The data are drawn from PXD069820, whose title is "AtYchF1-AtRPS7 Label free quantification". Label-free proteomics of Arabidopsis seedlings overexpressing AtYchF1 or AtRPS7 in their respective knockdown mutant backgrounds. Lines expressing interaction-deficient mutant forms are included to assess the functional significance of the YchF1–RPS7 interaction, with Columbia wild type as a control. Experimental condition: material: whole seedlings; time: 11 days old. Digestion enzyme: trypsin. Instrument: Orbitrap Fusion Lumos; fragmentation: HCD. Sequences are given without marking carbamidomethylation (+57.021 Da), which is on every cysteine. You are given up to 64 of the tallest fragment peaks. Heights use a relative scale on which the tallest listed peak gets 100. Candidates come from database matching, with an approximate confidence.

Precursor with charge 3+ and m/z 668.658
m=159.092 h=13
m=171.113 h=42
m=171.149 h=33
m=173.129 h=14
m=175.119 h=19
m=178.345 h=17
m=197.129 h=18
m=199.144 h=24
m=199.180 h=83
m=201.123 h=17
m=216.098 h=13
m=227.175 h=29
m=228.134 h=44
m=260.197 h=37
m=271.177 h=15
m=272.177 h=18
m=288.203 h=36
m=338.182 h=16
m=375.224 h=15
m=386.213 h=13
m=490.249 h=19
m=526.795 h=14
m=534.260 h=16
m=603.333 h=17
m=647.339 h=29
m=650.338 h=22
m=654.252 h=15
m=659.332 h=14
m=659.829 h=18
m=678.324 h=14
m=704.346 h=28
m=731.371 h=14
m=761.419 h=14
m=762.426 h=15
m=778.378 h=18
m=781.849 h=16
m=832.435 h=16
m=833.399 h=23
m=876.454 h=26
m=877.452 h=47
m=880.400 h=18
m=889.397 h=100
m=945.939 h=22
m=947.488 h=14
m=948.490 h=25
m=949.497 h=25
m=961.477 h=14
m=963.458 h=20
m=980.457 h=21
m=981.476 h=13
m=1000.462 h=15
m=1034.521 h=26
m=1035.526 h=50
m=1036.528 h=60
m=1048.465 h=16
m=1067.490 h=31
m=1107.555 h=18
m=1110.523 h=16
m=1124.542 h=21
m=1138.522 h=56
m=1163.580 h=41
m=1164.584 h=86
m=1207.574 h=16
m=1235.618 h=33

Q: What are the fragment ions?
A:
ion	m/z
y2+ +LK	260.197
y3+ +D	375.224
y4+ +D	490.249
y5+ +I	603.333
y7+ +TQ	832.435
y8+ +E	961.477
y9+ +Y	1124.542
y13++	781.849
y15++ +SQ	889.397
y16++ +L	945.939
b2+ +LL	227.175
b8+	880.400
a2+	199.180

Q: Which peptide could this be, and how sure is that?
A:
  LLSQGDHEYETQIDDLK (confidence 0.99)
Apparently also in the isolation window: VVASFEGNFPNR (2+, m/z 668.84): y1+ 175.119, b2+ 199.144, y3+ 386.213, y6+ 704.346, y8+ 980.457, y9+ 1067.490, y10+ 1138.522